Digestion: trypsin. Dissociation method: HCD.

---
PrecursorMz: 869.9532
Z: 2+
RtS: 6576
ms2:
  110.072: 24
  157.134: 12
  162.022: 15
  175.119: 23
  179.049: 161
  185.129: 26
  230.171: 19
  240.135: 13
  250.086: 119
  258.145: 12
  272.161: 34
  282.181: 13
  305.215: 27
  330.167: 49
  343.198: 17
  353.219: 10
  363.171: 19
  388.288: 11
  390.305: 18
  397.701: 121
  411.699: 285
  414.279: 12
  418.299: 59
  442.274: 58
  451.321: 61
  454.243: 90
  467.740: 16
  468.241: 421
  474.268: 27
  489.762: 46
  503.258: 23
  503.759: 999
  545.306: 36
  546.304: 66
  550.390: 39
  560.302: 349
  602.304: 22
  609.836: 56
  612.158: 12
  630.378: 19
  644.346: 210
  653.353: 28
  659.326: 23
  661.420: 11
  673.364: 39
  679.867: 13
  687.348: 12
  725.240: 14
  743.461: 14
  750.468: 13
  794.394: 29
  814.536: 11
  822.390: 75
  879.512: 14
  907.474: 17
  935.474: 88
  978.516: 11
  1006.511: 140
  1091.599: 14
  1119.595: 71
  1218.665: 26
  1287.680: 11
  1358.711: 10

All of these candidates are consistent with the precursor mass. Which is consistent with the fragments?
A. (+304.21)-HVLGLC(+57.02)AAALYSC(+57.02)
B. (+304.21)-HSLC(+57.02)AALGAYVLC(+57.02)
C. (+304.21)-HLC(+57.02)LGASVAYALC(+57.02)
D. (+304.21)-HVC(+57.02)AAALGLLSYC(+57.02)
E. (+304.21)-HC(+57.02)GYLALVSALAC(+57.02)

E
Matched b and y ions stand at 2 for A, 2 for B, 3 for C, 2 for D and 15 for E.

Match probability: 0.99
Peaks accounted for:
- immonium H, 110.072
- internal-LA-CO, 157.134
- y1, 179.049
- internal-LA, 185.129
- internal-VSA-H2O, 240.135
- y2, 250.086
- internal-VSA, 258.145
- internal-SAL, 272.161
- cleaved tag, 305.215
- internal-SALA, 343.198
- y3, 363.171
- a1, 414.279
- b1, 442.274
- b6^2, 503.759
- b7^2, 560.302
- b2, 602.304
- b8^2, 609.836
- b9-H2O^2, 644.346
- b9^2, 653.353
- b3, 659.326
- b10-H2O^2, 679.867
- a4, 794.394
- b4, 822.390
- a5, 907.474
- b5, 935.474
- a6, 978.516
- b6, 1006.511
- a7, 1091.599
- b7, 1119.595
- b8, 1218.665
- b9-H2O, 1287.680
- b10-H2O, 1358.711